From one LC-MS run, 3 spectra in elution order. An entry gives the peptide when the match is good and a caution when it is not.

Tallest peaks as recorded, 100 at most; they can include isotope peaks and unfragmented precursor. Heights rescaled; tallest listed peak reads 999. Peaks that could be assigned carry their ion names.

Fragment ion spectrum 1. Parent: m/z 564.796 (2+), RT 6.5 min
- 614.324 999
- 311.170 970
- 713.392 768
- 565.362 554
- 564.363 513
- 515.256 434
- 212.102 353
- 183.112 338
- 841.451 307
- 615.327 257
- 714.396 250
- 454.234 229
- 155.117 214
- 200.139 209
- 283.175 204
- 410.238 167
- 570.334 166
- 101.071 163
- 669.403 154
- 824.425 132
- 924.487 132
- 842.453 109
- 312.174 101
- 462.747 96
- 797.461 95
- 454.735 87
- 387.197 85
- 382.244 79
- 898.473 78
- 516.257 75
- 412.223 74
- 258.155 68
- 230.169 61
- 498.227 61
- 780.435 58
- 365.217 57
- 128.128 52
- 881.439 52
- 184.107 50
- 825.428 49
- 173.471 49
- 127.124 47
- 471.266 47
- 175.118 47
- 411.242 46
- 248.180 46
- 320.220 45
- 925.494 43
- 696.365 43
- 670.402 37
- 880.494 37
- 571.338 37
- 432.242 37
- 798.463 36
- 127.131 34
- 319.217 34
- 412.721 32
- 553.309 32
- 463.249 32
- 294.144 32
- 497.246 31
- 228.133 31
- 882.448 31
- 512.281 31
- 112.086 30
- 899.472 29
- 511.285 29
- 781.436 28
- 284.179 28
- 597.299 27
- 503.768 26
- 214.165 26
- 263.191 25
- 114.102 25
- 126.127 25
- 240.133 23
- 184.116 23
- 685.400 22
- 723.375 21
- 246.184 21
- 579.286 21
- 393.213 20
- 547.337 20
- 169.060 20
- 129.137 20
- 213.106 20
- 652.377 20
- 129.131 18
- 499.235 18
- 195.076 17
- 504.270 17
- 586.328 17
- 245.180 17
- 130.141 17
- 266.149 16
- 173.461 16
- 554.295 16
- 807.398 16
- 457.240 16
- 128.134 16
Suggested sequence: no reliable match

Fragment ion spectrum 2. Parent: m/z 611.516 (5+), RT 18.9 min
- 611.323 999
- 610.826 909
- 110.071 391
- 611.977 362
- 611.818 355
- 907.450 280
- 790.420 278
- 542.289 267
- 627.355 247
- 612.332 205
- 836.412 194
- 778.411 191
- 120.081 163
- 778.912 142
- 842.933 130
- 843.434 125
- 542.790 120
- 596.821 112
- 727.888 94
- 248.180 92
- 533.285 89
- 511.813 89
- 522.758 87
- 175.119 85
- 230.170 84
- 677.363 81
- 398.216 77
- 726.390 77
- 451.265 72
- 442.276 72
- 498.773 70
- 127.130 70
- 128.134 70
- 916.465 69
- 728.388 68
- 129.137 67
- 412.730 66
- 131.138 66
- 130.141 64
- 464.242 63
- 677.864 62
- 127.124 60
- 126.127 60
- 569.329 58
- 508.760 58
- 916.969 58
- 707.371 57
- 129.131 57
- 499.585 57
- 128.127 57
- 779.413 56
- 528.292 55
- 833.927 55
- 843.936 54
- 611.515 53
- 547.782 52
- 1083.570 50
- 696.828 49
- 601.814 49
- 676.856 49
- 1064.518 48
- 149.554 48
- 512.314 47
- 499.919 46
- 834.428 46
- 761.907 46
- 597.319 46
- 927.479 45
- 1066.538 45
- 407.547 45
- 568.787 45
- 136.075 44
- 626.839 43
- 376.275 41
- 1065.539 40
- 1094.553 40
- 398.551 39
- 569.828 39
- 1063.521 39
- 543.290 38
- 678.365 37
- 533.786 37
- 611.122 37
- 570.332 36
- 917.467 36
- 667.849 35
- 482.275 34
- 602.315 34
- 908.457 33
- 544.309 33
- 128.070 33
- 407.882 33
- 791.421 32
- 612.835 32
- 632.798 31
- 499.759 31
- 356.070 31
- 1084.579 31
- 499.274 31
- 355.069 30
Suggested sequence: unassigned
A peptide near this m/z would explain some peaks: [TMT6plex]-QWYEAHYGQPLGR (3+), giving 175.119 = y1 | 442.276 = y4 | 544.309 = b2 | 570.332 = y5 | 627.355 = y6 | 707.371 = b3 | 790.420 = y7 | 836.412 = b4 | 907.450 = b5 | 927.479 = y8

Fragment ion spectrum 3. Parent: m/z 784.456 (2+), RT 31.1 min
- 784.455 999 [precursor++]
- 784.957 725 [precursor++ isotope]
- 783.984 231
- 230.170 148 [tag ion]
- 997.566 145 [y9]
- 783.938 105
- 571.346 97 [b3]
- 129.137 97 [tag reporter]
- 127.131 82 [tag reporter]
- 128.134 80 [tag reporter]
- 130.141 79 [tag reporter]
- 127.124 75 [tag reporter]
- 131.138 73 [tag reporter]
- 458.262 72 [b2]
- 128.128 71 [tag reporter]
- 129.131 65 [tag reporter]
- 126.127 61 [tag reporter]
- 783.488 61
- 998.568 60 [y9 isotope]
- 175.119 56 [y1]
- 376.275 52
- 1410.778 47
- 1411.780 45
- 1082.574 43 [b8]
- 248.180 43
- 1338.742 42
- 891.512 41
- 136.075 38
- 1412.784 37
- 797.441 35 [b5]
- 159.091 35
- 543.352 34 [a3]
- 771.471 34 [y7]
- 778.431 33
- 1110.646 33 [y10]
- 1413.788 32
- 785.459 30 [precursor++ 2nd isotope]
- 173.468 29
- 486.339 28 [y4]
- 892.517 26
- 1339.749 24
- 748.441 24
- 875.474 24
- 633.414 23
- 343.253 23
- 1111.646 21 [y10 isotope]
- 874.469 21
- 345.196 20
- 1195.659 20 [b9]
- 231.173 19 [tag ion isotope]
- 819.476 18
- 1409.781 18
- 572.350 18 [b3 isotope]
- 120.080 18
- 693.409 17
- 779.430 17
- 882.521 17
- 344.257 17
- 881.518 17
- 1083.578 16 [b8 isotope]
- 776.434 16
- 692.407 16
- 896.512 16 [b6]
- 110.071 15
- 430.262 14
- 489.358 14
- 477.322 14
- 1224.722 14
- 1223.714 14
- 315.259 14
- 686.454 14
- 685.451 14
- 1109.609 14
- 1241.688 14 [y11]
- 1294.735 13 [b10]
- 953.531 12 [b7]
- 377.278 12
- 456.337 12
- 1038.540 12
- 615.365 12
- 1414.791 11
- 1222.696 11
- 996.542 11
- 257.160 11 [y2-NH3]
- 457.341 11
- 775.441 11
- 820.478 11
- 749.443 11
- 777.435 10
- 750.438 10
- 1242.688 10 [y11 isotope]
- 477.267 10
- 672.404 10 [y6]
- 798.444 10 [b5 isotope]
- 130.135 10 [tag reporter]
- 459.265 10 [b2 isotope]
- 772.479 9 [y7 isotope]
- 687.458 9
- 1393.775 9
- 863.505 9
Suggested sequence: [TMT6plex]-PMLPEVGELVVR [0.90]
Monoisotopic mass: 1566.9006 Da
Cleavages seen: 10 of 11

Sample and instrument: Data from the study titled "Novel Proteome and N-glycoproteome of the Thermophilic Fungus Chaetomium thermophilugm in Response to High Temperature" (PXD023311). Sample origin: Thermochaetoides thermophila. Sample conditions: strain: CGMCC 3.17990; material: mycelium; medium: CCM medium; time: 3 days growth; temperature: 30, 50 and 55 °C mixed in one TMT set; fraction: 8. Enzymatic digestion was performed using trypsin. Instrument and fragmentation method: Q Exactive Plus, HCD.